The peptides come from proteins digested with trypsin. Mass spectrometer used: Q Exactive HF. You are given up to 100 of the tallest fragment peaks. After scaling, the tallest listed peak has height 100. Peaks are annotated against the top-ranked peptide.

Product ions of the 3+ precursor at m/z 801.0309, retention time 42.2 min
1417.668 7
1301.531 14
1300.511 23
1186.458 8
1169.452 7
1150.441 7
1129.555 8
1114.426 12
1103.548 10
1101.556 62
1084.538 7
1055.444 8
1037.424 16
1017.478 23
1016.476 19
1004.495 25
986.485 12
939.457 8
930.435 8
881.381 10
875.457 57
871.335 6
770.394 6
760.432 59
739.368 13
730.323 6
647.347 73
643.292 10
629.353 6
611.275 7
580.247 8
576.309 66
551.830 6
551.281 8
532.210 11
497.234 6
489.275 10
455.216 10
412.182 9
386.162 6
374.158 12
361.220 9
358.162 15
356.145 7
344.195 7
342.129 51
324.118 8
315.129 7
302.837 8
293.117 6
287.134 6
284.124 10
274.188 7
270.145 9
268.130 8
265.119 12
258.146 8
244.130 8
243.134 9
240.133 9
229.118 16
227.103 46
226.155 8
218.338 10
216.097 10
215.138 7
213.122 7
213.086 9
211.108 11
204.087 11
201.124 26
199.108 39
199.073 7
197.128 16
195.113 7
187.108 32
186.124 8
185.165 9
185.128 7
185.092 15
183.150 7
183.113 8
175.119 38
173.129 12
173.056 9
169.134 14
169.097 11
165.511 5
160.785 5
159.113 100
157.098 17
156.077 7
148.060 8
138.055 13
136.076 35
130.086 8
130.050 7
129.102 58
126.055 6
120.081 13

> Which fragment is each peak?
y1 +R: 175.12
y2 +V: 274.19
y3 +S: 361.22
y4 +Q: 489.28
y5 +S: 576.31
y6 +A: 647.35
y7 +L: 760.43
y8 +D: 875.46
y9 +E: 1004.50
y10 +P: 1101.56
y10++: 551.28
b2 +SV: 187.11
b10: 881.38
b12 +SS: 1055.44
b14 +MN: 1300.51
y3-NH3: 344.20
y9-H2O: 986.49
y10-NH3: 1084.54
b2-H2O: 169.10
b3-H2O: 284.12
b5-H2O: 412.18
b8-H2O: 611.28
b12-H2O: 1037.42
a2: 159.11
internal DG: 173.06
internal LA: 185.13
internal PE-CO: 199.11
internal DL-CO: 201.12
internal SQ: 216.10
internal PE: 227.10
internal DL: 229.12
internal ASQ: 287.13
internal DGAA: 315.13
internal PED-H2O: 324.12
internal PED: 342.13
internal EDL: 358.16
internal PEDL: 455.22

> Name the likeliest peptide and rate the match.
SVDGAAAGHDSSMNPEDLASQSVR
Assignment confidence: 99%

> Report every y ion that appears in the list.
y1, y2, y3, y4, y5, y6, y7, y8, y9 and y10.

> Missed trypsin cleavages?
Count: 0.

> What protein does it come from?
Septin (IFM60648_08960, A0ABQ1AXY5, Aspergillus lentulus), residues 294 to 317 (not unique: other genes encoding it, 2).